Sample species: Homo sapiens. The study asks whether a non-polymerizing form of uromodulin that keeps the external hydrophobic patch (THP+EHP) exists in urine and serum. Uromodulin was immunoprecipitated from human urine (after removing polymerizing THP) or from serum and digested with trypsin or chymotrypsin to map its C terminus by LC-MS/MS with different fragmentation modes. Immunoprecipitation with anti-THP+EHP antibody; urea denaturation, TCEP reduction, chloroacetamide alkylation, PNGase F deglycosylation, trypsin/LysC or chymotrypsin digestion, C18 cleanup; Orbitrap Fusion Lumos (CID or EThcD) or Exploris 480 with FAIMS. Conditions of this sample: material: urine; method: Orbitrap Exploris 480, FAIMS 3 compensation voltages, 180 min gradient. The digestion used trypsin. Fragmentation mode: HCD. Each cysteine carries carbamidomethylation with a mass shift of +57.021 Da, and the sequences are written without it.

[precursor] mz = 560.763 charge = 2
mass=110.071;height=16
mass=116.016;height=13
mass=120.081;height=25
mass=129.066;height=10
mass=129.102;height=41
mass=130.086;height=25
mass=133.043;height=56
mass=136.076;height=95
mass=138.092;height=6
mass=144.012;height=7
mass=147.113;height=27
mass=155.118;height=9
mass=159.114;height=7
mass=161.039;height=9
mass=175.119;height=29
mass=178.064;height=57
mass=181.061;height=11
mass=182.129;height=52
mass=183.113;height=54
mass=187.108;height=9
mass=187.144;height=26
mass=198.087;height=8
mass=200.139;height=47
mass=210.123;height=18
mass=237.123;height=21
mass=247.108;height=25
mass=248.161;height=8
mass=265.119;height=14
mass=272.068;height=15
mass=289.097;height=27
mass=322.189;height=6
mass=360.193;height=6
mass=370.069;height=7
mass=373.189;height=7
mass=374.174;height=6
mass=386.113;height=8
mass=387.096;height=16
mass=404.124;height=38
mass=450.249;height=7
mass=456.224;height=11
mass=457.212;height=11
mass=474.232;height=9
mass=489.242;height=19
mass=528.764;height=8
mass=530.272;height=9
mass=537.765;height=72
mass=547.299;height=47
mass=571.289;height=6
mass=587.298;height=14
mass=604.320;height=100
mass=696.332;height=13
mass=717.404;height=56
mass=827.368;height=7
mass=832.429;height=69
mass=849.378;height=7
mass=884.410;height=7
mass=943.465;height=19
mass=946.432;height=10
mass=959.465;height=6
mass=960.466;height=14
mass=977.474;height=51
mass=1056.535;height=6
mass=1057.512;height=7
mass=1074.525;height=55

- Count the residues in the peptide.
  Peptide length = 10 residues.

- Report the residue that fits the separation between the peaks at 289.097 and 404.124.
  Subtraction gives 115.027, which matches the residue mass of aspartate (D) (115.027).

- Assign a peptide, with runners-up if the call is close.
  - CQDLGPGAFR - very high, 99%

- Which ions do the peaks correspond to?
  120.081  immonium F
133.043  a1
175.119  y1
272.068  b2-NH3
289.097  b2
322.189  y2
373.189  PGAF internal
386.113  b3-H2O
387.096  b3-NH3
404.124  b3
450.249  y4
530.272  y5-NH3
547.299  y5
587.298  y6-NH3
604.320  y6
717.404  y7
832.429  y8
943.465  y9-NH3

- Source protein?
  Alpha-2-antiplasmin (SERPINF2, P08697), residues 152 to 161.

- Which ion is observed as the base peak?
  At m/z 604.320 the ion is y6, which denotes the last 6 residues (GPGAFR), charge 1+.

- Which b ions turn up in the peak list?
  b2 and b3.